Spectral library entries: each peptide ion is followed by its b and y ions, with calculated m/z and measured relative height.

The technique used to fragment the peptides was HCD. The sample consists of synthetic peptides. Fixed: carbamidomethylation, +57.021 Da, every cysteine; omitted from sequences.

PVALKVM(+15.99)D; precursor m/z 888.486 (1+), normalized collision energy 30
197.128 18 b2
268.166 100 b3
281.080 8 y2
380.149 10 y3
381.250 73 b4
508.244 53 y4
509.345 73 b5
608.413 93 b6
621.328 25 y5
692.365 26 y6
755.448 25 b7

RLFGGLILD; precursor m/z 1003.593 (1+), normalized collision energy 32
270.192 6 b2
417.261 8 b3
474.282 6 b4
531.304 5 b5
644.388 9 b6
757.472 24 b7
870.556 100 b8

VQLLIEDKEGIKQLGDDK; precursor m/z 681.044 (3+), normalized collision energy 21
228.134 43 b2
262.140 29 y2
341.218 14 b3
794.415 29 y14++
850.957 43 y15++
890.496 43 b16++
907.499 100 y16++

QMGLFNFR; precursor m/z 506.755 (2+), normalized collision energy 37
175.119 19 y1
260.106 3 b2
317.128 3 b3
322.187 11 y2
436.230 28 y3
583.299 79 y4
696.383 11 y5
753.404 100 y6
884.445 17 y7

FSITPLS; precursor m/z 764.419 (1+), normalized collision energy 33
219.134 11 y2
235.108 18 b2
316.187 100 y3
348.192 4 b3
417.234 23 y4
449.239 18 b4
546.292 5 b5
659.376 2 b6

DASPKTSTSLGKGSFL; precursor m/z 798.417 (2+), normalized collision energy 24
132.102 2 y1
187.071 8 b2
274.103 8 b3
279.170 10 y2
499.251 5 b5
551.319 9 y5
587.309 4 b12++
600.299 12 b6
608.340 23 y6
613.343 4 y12++
615.820 14 b13++
659.336 26 b14++
661.869 100 y13++
705.385 33 y14++
721.424 4 y7
732.870 43 b15++
740.904 85 y15++
788.378 4 b8
808.456 7 y8
875.411 4 b9
909.504 7 y9
988.495 14 b10
996.536 11 y10
1045.516 8 b11
1097.584 15 y11
1173.611 7 b12
1322.731 4 y13

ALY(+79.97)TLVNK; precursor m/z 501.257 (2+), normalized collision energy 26
147.113 8 y1
185.128 28 b2
261.156 27 y2
360.224 13 y3
428.158 16 b3
465.738 51 y7++
473.308 7 y4
529.206 8 b4
574.356 21 y5
642.290 9 b5
741.358 5 b6
817.386 100 y6
855.401 1 b7
930.470 6 y7

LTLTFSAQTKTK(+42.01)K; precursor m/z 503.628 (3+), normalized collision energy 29
147.113 12 y1
159.113 8 y2++
215.139 43 b2
317.218 6 y2
388.237 1 y6++
418.266 9 y3
423.756 7 y7++
467.272 30 y8++
540.806 65 y9++
546.361 6 y4
591.330 95 y10++
647.409 14 y5
647.872 100 y11++
698.396 53 y12++
775.467 12 y6
846.504 16 y7
933.536 29 y8
1080.605 13 y9
1181.652 7 y10

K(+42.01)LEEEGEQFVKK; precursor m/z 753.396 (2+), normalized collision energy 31
147.113 14 y1
275.208 25 y2
284.197 49 b2
374.276 12 y3
413.239 31 b3
521.345 15 y4
542.282 9 b4
611.801 9 y10++
649.403 12 y5
668.343 8 y11++
671.325 6 b5
680.343 1 b11++
778.446 2 y6
835.467 37 y7
857.389 4 b7
964.510 30 y8
985.447 4 b8
1093.552 42 y9
1132.516 6 b9
1222.595 100 y10
1231.584 2 b10
1335.679 27 y11
1359.679 4 b11

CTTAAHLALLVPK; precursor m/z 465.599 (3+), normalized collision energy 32
147.113 13 y1
244.166 100 y2
262.086 6 b2
321.637 10 b6++
343.234 7 y3
378.179 4 b7++
413.697 9 b8++
434.170 2 b4
445.795 8 y8++
456.318 3 y4
470.239 5 b9++
481.313 5 y9++
505.208 3 b5
516.832 5 y10++
567.356 8 y11++
569.402 5 y5
617.880 3 y12++
640.439 12 y6
642.266 6 b6
753.523 6 y7
755.350 3 b7
826.388 7 b8
939.472 11 b9
1052.556 5 b10

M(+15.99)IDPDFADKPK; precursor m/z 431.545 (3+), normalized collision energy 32
147.113 17 y1
186.634 3 y3++
244.166 100 y2
261.127 24 b2
279.666 10 y5++
353.200 13 y6++
372.261 36 y3
376.154 53 b3
410.714 1 y7++
459.240 51 y8++
473.206 7 b4
487.287 69 y4
516.753 10 y9++
525.234 10 b9++
558.325 87 y5
588.233 18 b5
705.393 30 y6
735.302 6 b6
820.420 18 y7
917.473 5 y8